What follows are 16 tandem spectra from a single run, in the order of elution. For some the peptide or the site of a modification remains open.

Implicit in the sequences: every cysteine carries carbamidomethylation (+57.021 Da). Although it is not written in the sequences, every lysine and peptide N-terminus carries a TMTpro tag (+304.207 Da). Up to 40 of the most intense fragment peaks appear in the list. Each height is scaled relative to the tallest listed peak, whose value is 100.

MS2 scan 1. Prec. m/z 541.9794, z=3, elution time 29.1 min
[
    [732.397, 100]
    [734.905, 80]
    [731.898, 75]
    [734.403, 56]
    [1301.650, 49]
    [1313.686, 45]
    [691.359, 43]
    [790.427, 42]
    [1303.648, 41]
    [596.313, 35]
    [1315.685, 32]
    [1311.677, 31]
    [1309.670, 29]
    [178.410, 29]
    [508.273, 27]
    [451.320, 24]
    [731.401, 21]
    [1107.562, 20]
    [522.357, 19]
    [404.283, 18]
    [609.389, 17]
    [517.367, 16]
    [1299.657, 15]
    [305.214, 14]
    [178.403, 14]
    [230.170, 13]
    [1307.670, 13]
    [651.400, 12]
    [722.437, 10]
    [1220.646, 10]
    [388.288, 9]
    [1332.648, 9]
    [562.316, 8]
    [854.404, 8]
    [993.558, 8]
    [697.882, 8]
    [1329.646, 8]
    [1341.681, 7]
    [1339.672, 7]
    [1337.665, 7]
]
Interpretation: VLPTYDASK + a sodium ion in place of a proton (+21.982 Da) (site open) [about even, 40%] / other [about even, 60%]
Assigned peaks:
ion	m/z
y1	451.320
y3	609.389
y7	1107.562
y8	1220.646
b1	404.283
b2	517.367
intact tag	305.214

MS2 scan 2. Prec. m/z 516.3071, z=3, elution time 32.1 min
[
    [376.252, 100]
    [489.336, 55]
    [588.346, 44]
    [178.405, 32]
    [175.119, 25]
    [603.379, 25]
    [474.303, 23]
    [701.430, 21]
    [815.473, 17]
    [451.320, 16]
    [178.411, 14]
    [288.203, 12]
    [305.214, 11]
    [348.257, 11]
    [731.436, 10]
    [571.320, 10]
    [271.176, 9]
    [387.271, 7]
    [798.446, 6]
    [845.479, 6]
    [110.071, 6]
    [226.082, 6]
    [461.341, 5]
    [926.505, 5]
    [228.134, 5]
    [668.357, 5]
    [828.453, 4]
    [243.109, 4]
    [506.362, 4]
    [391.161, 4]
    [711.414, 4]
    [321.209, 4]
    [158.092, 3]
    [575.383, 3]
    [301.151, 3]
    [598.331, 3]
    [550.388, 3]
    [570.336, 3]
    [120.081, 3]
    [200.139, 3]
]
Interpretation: AINQNLNSVLR picked at isotope +1 [almost certain, 99%]
From protein: Kinase D-interacting substrate of 220 kDa (KIDINS220, Q9ULH0); Taxon: Homo sapiens; Residues the ladder does not order: none
Assigned peaks:
ion	m/z
y1	175.119
y2	288.203
y3	387.271
y4	474.303
y5	588.346
y6	701.430
y7	815.473
b1	376.252
b2	489.336
b3	603.379
b4	731.436
b5	845.479
y1-NH3	158.092
y2-NH3	271.176
y5-H2O	570.336
y5-NH3	571.320
y7-NH3	798.446
y8-NH3	926.505
b5-NH3	828.453
a1	348.257
a2	461.341
a3	575.383
internal IN-CO	200.139
internal IN	228.134
internal NQ	243.109
internal NSV	301.151
intact tag	305.214

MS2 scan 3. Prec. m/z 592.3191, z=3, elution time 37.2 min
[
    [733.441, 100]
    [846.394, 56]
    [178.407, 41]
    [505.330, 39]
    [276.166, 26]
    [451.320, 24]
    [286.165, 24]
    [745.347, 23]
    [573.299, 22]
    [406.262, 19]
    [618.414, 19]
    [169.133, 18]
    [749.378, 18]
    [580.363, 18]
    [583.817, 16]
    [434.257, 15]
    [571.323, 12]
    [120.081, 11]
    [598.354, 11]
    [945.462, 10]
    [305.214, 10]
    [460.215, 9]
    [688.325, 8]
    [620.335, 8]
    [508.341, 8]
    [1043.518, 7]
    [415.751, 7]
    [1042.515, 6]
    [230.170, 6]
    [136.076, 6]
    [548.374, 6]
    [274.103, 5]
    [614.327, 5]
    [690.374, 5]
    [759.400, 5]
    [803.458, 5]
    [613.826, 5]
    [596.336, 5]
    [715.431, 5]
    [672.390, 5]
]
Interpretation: TVLDPVTGDLSD[Dehydrated]TR [about even, 45%] / TVLDPVTGDLS[Dehydrated]DTR [about even, 45%] / other [less likely, 10%]
From protein: Splicing factor 3B subunit 3 (SF3B3, Q15393); Taxon: Homo sapiens
Assigned peaks (first sequence):
ion	m/z
y2	276.166
y4	460.215
y5	573.299
y6	688.325
y7	745.347
y8	846.394
y9	945.462
y10	1042.515
b1	406.262
b2	505.330
b3	618.414
b4	733.441
b4-H2O	715.431
internal TGD	274.103
intact tag	305.214
y10 M+1	1043.518

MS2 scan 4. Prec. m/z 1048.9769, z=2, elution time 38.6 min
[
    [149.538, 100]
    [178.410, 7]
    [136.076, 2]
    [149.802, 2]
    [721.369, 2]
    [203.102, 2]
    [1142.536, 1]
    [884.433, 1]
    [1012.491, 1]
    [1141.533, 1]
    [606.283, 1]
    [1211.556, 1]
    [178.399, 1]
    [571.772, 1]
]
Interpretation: SVDDYQECYLAM[Oxidation]VPS [highly likely, 90%]
From protein: Serotransferrin (TF, Q29443); Taxon: Bos taurus; Residues the ladder does not order: S1-D4, C8-V13, P14-S15
Assigned peaks:
ion	m/z
y2	203.102
b4	721.369
b5	884.433
b6	1012.491
b7	1141.533
immonium Y	136.076
b7 M+1	1142.536

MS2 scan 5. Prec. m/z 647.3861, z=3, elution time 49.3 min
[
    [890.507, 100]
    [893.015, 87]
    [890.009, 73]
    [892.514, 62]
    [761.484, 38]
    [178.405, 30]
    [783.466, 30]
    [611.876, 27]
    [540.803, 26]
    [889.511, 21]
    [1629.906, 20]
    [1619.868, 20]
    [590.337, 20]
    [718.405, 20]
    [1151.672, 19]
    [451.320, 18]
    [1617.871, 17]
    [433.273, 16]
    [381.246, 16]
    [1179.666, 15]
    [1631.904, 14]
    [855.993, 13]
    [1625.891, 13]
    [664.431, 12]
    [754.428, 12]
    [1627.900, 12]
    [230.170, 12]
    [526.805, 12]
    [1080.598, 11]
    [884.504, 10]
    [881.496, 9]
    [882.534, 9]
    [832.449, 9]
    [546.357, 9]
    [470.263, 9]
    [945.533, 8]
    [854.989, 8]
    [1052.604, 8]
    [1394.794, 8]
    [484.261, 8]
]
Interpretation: no peptide assigned

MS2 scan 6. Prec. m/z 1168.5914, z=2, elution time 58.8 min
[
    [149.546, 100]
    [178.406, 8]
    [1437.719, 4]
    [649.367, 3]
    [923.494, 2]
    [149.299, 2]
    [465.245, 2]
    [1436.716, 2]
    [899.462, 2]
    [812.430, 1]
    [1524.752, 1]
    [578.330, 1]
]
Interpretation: CIAYSPPFGDYAQVSSLR picked at isotope +1 [highly likely, 90%]
From protein: Ribonucleoprotein PTB-binding 2 (RAVER2, Q9HCJ3); Taxon: Homo sapiens; Residues the ladder does not order: P6-D10, Y11-R18
Assigned peaks:
ion	m/z
y8	923.494
y13	1436.716
b1	465.245
b2	578.330
b3	649.367
b4	812.430
b5	899.462
y13 M+1	1437.719

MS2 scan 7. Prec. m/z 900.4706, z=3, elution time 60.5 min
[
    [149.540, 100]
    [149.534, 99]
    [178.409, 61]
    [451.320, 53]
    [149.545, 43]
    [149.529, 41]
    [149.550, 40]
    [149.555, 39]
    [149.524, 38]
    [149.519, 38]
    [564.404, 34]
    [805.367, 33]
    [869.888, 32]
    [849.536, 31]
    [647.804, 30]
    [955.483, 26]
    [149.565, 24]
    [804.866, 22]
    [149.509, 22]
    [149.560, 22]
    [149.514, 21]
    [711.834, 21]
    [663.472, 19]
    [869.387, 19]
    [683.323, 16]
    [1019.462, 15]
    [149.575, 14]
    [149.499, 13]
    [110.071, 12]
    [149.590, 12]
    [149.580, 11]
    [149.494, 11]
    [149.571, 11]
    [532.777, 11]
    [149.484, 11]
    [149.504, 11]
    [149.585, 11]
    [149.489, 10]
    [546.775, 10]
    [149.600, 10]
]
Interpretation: TWFTDHSDAGADELGEVIK [highly likely, 90%]
From protein: Protein SET (SET, Q01105); Taxon: Homo sapiens; Residues the ladder does not order: T1-D5, S7-D8, A11-D12, G15-E16
Assigned peaks:
ion	m/z
y1	451.320
y2	564.404
y3	663.472
y5	849.536
b5	955.483
b6^2	546.775
b8^2	647.804
b9^2	683.323
b10^2	711.834
b12^2	804.866
b13^2	869.387
immonium H	110.071
b12^2 M+1	805.367
b13^2 M+1	869.888

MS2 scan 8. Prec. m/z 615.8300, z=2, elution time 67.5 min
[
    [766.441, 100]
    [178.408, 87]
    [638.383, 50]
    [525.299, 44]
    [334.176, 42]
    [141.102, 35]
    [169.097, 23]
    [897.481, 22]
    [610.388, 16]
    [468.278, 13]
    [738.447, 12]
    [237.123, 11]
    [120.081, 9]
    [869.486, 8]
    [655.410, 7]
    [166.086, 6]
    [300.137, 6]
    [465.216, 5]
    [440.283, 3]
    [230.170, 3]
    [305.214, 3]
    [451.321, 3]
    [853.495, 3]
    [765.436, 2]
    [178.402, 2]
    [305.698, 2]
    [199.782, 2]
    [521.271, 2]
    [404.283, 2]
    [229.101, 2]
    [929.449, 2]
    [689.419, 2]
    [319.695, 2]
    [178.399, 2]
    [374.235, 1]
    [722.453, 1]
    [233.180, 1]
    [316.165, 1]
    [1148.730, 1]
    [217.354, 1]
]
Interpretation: YGIQMPAF [almost certain, 99%]
From protein: Ras GTPase-activating-like protein IQGAP1 (IQGAP1, P46940); Taxon: Homo sapiens; Residues the ladder does not order: none
Assigned peaks:
ion	m/z
y1	166.086
y2	237.123
y3	334.176
y4	465.216
b1	468.278
b2	525.299
b3	638.383
b4	766.441
b5	897.481
y3-H2O	316.165
a1	440.283
a3	610.388
a4	738.447
a5	869.486
internal PA-CO	141.102
internal PA	169.097
internal MP	229.101
internal MPA	300.137
immonium F	120.081
intact tag	305.214

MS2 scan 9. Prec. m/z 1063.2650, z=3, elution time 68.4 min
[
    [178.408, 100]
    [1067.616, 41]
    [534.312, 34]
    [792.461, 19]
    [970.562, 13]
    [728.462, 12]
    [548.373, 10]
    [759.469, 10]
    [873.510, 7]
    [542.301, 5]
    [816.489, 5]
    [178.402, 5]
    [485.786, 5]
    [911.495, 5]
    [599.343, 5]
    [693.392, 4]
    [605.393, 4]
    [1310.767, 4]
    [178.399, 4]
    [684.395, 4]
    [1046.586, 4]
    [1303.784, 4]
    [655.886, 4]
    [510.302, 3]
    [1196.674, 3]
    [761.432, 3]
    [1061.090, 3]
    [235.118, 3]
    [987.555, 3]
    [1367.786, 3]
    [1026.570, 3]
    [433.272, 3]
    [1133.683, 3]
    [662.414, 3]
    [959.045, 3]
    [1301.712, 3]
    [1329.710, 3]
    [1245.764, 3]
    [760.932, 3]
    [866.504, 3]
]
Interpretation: QM[Oxidation]LVPHGLLGPGPIANGFPPGGPGGPK picked at isotope +1 [about even, 50%] / QM[Oxidation]LVPHGLLGPGPIAN[Deamidated]GFPPGGPGGPK [about even, 45%]
From protein: Serine/threonine-protein phosphatase 1 regulatory subunit 10 (PPP1R10, Q96QC0); Taxon: Homo sapiens
Assigned peaks (first sequence):
ion	m/z
y2	548.373
y3	605.393
y4	662.414
y5	759.469
y6	816.489
y7	873.510
y8	970.562
y8^2	485.786
y9	1067.616
y9^2	534.312
b1	433.272
b3	693.392
b4	792.461
b6	1026.570
b7^2	542.301
b8	1196.674
b12^2	760.932
b4-CH4SO	728.462
b9-CH4SO	1245.764
internal PH	235.118
b12^2 M+1	761.432

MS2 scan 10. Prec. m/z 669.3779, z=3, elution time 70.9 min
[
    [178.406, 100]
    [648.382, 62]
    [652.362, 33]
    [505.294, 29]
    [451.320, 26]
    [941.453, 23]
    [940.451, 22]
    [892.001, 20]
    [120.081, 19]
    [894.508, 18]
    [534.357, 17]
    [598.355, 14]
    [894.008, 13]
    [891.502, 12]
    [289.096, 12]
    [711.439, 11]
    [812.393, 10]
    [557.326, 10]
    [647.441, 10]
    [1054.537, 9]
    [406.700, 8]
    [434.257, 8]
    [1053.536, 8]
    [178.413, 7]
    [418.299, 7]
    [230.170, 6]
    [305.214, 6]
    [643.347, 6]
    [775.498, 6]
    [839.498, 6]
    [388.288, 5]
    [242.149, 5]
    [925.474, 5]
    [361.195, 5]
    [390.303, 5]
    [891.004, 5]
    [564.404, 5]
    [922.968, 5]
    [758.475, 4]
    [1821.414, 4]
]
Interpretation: EAFCQLLQLM[Oxidation]K picked at isotope +1 [almost certain, 99%]
From protein: Phosphatidylinositol 3,4,5-trisphosphate 5-phosphatase 2 (INPPL1, O15357); Taxon: Homo sapiens; Residues the ladder does not order: none
Assigned peaks:
ion	m/z
y1	451.320
y2	598.355
y3	711.439
y4	839.498
b1	434.257
b2	505.294
b3	652.362
b4	812.393
b5	940.451
b6	1053.536
y2-CH4SO	534.357
y3-CH4SO	647.441
y4-CH4SO	775.498
immonium F	120.081
intact tag	305.214
b5 M+1	941.453
b6 M+1	1054.537

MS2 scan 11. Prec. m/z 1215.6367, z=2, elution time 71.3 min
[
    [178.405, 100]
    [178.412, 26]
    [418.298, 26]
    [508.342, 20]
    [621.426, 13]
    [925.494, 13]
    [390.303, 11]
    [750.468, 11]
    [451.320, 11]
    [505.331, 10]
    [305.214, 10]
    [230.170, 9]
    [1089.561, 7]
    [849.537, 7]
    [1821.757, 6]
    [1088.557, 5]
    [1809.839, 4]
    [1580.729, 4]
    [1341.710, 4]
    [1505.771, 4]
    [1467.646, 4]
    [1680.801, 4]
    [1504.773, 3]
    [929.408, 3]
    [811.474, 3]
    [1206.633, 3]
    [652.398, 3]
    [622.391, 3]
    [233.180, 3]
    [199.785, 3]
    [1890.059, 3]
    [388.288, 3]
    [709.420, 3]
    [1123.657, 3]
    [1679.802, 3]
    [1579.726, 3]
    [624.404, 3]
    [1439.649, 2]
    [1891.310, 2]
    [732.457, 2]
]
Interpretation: ISFGTDYGCCIVELGK picked at isotope +3 [almost certain, 99%]
From protein: Exosome complex component RRP45 (EXOSC9, Q06265); Taxon: Homo sapiens; Residues the ladder does not order: T5-D6, G8-I11
Assigned peaks:
ion	m/z
y1	451.320
y2	508.342
y3	621.426
y4	750.468
y5	849.537
b1	418.298
b2	505.331
b3	652.398
b4	709.420
b6	925.494
b7	1088.557
y4-H2O	732.457
a1	390.303
a3	624.404
intact tag	305.214
b7 M+1	1089.561

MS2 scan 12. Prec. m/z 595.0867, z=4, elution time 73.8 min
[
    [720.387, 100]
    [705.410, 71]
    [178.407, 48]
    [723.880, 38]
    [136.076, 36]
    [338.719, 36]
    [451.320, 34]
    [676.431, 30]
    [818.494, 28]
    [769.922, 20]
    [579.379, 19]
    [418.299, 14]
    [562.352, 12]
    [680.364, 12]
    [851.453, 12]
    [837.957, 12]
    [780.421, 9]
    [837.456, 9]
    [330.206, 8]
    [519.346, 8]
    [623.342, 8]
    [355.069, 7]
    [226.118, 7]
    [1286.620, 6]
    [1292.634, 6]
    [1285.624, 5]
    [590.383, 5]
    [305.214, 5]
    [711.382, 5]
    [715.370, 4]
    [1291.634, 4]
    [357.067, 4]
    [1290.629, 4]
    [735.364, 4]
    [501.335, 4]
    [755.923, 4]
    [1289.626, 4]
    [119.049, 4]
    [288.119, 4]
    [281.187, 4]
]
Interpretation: ITADLLSNGIDVYPQK with a sodium ion in place of a proton (+21.982 Da) (unlocalised) [highly likely, 90%]
From protein: Septin-9 (SEPTIN9, Q9UHD8); Taxon: Homo sapiens
Assigned peaks:
ion	m/z
y1	451.320
y2	579.379
y3	676.431
y3^2	338.719
y8^2	623.342
y9^2	680.364
y10^2	723.880
y11^2	780.421
b1	418.299
b2	519.346
b3	590.383
b4	705.410
b5	818.494
y2-NH3	562.352
y3-NH3^2	330.206
y10-NH3^2	715.370
b2-H2O	501.335
internal PQ	226.118
internal TAD	288.119
immonium Y	136.076
intact tag	305.214

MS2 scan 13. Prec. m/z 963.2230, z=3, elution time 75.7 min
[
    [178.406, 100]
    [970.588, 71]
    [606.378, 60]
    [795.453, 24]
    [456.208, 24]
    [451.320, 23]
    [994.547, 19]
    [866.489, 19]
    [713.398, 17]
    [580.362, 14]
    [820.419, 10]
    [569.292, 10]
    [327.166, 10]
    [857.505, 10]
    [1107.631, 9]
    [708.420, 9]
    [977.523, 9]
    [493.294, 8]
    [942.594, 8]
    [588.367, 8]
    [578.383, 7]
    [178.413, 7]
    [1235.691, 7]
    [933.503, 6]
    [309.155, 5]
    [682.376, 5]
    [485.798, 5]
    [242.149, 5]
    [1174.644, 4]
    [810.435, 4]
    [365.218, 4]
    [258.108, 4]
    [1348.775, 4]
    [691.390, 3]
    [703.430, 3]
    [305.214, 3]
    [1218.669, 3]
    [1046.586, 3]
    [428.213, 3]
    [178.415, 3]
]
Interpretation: TSLPPGLPTQELLQIQASQEK picked at isotope +1 [almost certain, 99%]
From protein: HAUS augmin-like complex subunit 5 (HAUS5, O94927); Taxon: Homo sapiens; Residues the ladder does not order: T1-S2, P5-G6, P8-L12
Assigned peaks:
ion	m/z
y1	451.320
y2	580.362
y3	708.420
y4	795.453
y5	866.489
y6	994.547
y7	1107.631
y8	1235.691
y9	1348.775
b2	493.294
b3	606.378
b4	703.430
b6	857.505
b7	970.588
y3-NH3	691.390
y6-NH3	977.523
y8-NH3	1218.669
b3-H2O	588.367
a3	578.383
a7	942.594
internal LQ	242.149
internal QE	258.108
internal PTQ-H2O	309.155
internal PTQ	327.166
internal LPPG	365.218
internal PTQE	456.208
internal PTQEL	569.292
internal PTQELL	682.376
intact tag	305.214

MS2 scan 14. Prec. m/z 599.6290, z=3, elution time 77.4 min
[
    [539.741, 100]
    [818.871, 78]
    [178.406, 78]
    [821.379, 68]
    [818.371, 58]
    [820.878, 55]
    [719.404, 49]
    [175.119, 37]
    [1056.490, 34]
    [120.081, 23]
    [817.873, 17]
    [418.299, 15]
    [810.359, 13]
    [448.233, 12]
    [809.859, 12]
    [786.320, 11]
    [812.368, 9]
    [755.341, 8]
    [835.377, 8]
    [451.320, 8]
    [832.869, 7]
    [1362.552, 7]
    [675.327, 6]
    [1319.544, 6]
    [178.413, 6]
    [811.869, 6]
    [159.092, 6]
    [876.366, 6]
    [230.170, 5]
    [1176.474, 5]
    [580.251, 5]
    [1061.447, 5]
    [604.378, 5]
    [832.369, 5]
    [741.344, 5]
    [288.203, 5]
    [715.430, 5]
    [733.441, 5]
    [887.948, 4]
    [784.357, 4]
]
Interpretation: LWDFQGFECIR and a sodium ion in place of a proton (+21.982 Da), position not fixed by the fragments [highly likely, 90%]
From protein: Platelet-activating factor acetylhydrolase IB subunit beta (PAFAH1B1, P43034); Taxon: Homo sapiens
Assigned peaks:
ion	m/z
y1	175.119
y2	288.203
y3	448.233
y8^2	539.741
b1	418.299
b2	604.378
b3	719.404
y6-NH3	786.320
y8-NH3	1061.447
y9-NH3	1176.474
y10-NH3	1362.552
immonium F	120.081
immonium W	159.092

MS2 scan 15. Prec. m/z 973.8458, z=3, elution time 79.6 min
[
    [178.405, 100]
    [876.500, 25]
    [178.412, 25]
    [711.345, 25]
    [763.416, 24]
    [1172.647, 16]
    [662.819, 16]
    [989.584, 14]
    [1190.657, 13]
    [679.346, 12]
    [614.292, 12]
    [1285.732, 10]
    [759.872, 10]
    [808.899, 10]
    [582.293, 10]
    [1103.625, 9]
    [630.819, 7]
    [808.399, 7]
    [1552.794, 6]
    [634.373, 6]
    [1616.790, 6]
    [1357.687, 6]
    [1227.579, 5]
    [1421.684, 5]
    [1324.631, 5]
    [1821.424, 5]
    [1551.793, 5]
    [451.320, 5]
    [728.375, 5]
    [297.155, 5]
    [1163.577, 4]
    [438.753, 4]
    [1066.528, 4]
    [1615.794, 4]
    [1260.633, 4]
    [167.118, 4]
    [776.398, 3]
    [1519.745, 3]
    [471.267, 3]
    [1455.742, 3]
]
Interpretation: SLEEILNSIPPPPPPAM[Oxidation]TNEAGAPR picked at isotope +1 [highly likely, 95%]
From protein: Structural maintenance of chromosomes protein 4 (SMC4, Q9NTJ3); Taxon: Homo sapiens; Residues the ladder does not order: S1-E3, P14-E20, A21-R25
Assigned peaks:
ion	m/z
y5	471.267
y12	1227.579
y12^2	614.292
y13	1324.631
y13^2	662.819
y14	1421.684
y14^2	711.345
y15^2	759.872
y16	1615.794
y16^2	808.399
b3	634.373
b4	763.416
b5	876.500
b6	989.584
b7	1103.625
b8	1190.657
y6-H2O	582.293
y11-CH4SO	1066.528
y12-CH4SO	1163.577
y13-CH4SO	1260.633
y13-CH4SO^2	630.819
y14-CH4SO	1357.687
y14-CH4SO^2	679.346
y16-CH4SO	1551.793
y16-CH4SO^2	776.398
b8-H2O	1172.647
b9-H2O	1285.732
internal AGAP	297.155
y16^2 M+1	808.899
y16-CH4SO M+1	1552.794
y16 M+1	1616.790

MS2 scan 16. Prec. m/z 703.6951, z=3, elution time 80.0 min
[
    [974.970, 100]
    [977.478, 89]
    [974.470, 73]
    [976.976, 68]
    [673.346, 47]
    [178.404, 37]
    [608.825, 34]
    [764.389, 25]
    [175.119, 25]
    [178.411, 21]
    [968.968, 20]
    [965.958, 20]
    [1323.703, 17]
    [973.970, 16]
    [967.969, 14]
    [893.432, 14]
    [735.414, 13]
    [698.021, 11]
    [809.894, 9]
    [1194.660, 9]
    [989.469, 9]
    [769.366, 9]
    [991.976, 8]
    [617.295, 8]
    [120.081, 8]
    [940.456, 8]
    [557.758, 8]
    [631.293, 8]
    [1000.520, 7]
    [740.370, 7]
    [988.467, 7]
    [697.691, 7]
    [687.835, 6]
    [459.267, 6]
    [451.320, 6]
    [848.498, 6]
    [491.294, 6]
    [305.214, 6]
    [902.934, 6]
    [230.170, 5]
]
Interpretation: WGTDEAQFIYILGNR and a sodium ion in place of a proton (+21.982 Da), position not fixed by the fragments [highly likely, 90%]
From protein: Annexin A6 (ANXA6, P08133); Taxon: Homo sapiens
Assigned peaks:
ion	m/z
y1	175.119
y4	459.267
y6	735.414
y7	848.498
y10	1194.660
y11^2	673.346
y14^2	809.894
b1	491.294
b4	764.389
parent-H2O^3	697.691
parent-NH3^3	698.021
immonium F	120.081
intact tag	305.214

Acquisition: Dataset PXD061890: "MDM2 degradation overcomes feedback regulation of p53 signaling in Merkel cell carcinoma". The sample is from Homo sapiens. The study tests whether degrading MDM2 (KTX-049, KT-253) activates p53 more potently than inhibiting it (DS-3032) in Merkel cell carcinoma. In this dataset, virus-positive MCC cell lines MKL-1 and WaGa were treated in triplicate with DMSO, KTX-049 or DS-3032 for 1 or 24 h. Their proteomes were profiled by TMT multiplexing, with each run being one fraction of a cell-line plex. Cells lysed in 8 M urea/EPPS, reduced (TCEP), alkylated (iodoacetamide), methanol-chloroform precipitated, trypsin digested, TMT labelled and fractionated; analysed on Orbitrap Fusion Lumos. The peptides result from digestion with trypsin. Peptides were fragmented with HCD and the spectra were recorded on Orbitrap Fusion Lumos.